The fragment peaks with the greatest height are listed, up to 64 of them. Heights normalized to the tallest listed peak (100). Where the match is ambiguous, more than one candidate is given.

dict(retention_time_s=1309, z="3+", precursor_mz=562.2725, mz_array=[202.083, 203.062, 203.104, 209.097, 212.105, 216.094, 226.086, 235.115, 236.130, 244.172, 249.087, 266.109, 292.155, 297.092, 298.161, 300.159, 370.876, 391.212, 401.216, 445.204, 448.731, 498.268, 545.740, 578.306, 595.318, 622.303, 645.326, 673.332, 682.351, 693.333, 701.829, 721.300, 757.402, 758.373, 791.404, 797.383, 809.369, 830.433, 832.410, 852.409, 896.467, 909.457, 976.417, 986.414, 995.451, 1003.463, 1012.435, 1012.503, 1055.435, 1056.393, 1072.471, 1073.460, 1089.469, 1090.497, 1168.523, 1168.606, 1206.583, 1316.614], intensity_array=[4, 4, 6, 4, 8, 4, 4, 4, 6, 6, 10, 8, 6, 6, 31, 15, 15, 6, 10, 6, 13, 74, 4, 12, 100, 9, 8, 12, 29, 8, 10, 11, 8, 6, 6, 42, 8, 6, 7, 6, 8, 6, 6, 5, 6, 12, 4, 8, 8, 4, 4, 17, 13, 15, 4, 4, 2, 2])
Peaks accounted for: b2 at 212.105; b3-NH3 at 266.109; y5^2 at 298.161; internal PHGV at 391.212; y3 at 401.216; y4 at 498.268; b11^2 at 545.740; y5 at 595.318; b7 at 673.332; y6 at 682.351; y13-NH3^2 at 693.333; y13^2 at 701.829; y7 at 797.383; b10-NH3 at 986.414; y9-NH3 at 995.451; b10 at 1003.463; b11-H2O at 1072.471; b11-NH3 at 1073.460; b11 at 1090.497
Rank 1: NPAPHGVSQDSPPPER - high
Precursor mass error: -0.5 ppm | Cleavages seen: 8 of 15 | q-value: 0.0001 | Protein: P1, F-box associated domain containing (nccrp1, A0A060VU61) | Species: Oncorhynchus mykiss | Precursor neutral mass: 1683.796 Da

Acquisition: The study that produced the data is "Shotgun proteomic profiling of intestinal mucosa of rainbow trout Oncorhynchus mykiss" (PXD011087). The origin of the sample is Oncorhynchus mykiss. Conditions of this sample: material: posterior intestinal mucosa; treatment: Yersinia ruckeri biotype 1 (CSF007-82) bath exposure; time: 3 days post exposure; extract: FASP tryptic digest. Digestion protease: trypsin. Acquisition was done on TripleTOF 5600.